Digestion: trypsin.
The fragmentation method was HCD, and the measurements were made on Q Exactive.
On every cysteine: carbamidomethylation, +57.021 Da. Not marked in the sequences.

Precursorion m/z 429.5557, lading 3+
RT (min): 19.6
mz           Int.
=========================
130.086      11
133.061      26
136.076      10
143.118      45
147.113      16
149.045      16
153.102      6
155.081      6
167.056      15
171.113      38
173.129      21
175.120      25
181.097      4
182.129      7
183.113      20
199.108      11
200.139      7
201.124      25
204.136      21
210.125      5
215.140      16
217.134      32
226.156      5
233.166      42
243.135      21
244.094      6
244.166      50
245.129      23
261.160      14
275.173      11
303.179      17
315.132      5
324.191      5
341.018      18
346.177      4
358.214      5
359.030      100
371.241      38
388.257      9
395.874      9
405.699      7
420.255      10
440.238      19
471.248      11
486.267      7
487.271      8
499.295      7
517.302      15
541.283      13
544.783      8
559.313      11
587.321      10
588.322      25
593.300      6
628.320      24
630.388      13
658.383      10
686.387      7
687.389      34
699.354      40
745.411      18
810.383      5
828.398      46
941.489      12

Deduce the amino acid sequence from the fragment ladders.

The 3+ precursor ion, m/z 429.5557, has neutral mass 1285.645 Da.

y ions: C-terminus first, starting mass water plus a proton (19.018):
y1 175.120: +156.102 = R
y2 303.179: +128.059 = Q
y3 440.238: +137.059 = H
y4 541.283: +101.045 = T
y5 628.320: +87.037 = S
y6 699.354: +71.034 = A
y7 828.398: +129.044 = E
y8 941.489: +113.091 = L/I
Subtracting the last y ion from MH+: 345.16 = a stretch of undetermined residues

b series, read from the N-terminus, starting from a proton (1.007):
b2 199.108: +198.101 = a mass that would fit P + T
b3 346.177: +147.069 = F

That gives {198.101}FLEASTHQR; these steps do not settle the rest. Mass does not tell L from I, so L stands for either.

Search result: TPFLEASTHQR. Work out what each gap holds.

TP accounts for the 198.101 gap (calc. 198.100).
Total: 1285.641 Da calculated, 1285.645 Da from the precursor.

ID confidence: high
Labelled peaks: 171.11 (a2), 175.12 (y1), 181.10 (b2-18), 199.11 (b2), 303.18 (y2), 346.18 (b3), 358.21 (internal-PFL), 395.87 (y10^3), 405.70 (y7-18^2), 440.24 (y3), 471.25 (y8^2), 541.28 (y4), 544.78 (y9^2), 593.30 (y10^2), 628.32 (y5), 699.35 (y6), 810.38 (y7-18), 828.40 (y7), 941.49 (y8)
Further peaks fit a co-eluting peptide: QVIELAGK (2+), giving 147.11 (y1), 204.14 (y2), 275.17 (y3), 388.26 (y4), 517.30 (y5), 630.39 (y6)